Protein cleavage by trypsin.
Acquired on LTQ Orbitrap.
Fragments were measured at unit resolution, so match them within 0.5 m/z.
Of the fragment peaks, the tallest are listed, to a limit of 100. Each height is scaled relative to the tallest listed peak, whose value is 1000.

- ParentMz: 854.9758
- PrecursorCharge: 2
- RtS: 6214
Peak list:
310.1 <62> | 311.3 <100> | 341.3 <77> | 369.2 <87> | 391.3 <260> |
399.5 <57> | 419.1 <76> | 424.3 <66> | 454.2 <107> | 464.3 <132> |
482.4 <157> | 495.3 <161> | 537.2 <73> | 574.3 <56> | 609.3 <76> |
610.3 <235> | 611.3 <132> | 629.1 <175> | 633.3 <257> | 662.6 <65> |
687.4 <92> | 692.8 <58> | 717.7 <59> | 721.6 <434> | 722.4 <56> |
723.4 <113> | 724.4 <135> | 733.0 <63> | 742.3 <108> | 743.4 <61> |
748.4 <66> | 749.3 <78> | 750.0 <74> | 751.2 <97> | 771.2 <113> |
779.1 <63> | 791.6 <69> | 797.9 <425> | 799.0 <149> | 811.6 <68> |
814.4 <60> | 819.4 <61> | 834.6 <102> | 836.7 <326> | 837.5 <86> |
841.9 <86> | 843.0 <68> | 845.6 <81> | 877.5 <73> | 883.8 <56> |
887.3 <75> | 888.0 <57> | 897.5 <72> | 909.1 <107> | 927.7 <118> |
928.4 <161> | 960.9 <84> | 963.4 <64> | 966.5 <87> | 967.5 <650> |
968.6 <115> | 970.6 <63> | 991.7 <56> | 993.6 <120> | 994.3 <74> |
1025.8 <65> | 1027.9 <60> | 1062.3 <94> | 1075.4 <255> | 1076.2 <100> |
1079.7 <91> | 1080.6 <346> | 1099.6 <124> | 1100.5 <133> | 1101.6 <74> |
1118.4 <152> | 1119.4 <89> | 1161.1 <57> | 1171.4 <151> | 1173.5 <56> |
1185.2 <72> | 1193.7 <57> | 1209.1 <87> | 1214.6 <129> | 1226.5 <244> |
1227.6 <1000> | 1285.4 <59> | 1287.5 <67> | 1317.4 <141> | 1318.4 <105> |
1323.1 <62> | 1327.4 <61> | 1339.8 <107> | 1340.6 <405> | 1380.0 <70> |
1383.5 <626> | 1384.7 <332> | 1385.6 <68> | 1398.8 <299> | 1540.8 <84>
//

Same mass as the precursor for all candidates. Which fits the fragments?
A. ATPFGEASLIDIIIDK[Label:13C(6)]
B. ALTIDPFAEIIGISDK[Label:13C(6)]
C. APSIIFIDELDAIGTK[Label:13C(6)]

Choice C, APSIIFIDELDAIGTK[Label:13C(6)].

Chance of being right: 99%
Fragment annotation: y3 at 311.3; a4 at 341.3; b4 at 369.2; y4 at 424.3; b5-H2O at 464.3; b5 at 482.4; y5 at 495.3; y6 at 610.3; y7 at 723.4; b7-H2O at 724.4; b7 at 742.3; b7 iso1 at 743.4; y14++ at 771.2; y9 at 967.5; y9 iso1 at 968.6; y10 at 1080.6; b10 at 1099.6; b11 at 1214.6; y11 at 1227.6; y12 at 1340.6; b13 at 1398.8; y14 at 1540.8